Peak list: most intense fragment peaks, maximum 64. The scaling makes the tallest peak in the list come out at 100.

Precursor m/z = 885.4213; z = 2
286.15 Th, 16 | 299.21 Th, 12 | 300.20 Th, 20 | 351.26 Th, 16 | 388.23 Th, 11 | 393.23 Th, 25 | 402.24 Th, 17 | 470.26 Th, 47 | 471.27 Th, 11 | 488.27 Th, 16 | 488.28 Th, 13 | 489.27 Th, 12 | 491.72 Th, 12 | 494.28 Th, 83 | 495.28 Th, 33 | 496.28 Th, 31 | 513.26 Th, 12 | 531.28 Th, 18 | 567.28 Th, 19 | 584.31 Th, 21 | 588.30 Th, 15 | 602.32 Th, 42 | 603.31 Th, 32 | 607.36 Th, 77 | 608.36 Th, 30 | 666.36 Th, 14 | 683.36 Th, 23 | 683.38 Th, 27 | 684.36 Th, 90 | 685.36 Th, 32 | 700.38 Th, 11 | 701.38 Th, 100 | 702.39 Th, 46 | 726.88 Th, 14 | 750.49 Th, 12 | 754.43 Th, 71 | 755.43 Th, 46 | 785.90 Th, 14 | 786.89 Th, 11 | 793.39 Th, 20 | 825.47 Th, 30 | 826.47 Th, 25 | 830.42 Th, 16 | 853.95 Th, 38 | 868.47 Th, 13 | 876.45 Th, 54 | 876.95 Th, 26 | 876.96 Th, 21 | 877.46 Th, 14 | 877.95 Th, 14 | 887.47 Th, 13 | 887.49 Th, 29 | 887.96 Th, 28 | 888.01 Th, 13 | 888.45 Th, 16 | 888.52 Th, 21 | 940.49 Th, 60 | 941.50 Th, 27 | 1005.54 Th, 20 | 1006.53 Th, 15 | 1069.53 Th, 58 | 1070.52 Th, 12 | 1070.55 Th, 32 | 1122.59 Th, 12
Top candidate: ALDSTNVEDAFLTM[Oxidation]AR
Certainty: 99%
Modifications: oxidation on M14; Molecular formula: C74H120N20O28S; Monoisotopic mass: 1768.8302 Da; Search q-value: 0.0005; Specificity: one end was not made by the enzyme; Order not shown by the fragments: A1-L2, S4-T5, M14-R16
Ion assignments: 300.20 is b3; 393.23 is y3; 470.26 is b5-H2O; 471.27 is b5-H2O isotope; 488.27 is b5; 494.28 is y4; 495.28 is y4 isotope; 584.31 is b6-H2O; 602.32 is b6; 607.36 is y5; 608.36 is y5 isotope; 683.38 is b7-H2O; 684.36 is b7-NH3; 685.36 is b7-NH3 isotope; 701.38 is b7; 702.39 is b7 isotope; 754.43 is y6; 793.39 is y14^2+; 825.47 is y7; 830.42 is b8; 876.45 is parent-H2O^2+; 940.49 is y8; 941.50 is y8 isotope; 1069.53 is y9; 1070.52 is y9 isotope

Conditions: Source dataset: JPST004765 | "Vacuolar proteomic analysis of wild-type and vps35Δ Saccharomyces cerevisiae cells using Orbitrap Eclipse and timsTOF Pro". Source organism: Saccharomyces cerevisiae. Recorded for this sample: strain: BY4741; material: isolated vacuoles; genotype: vps35 deletion; time: stationary phase. Cleaved with trypsin. Fragment m/z values are accurate only to about 0.5.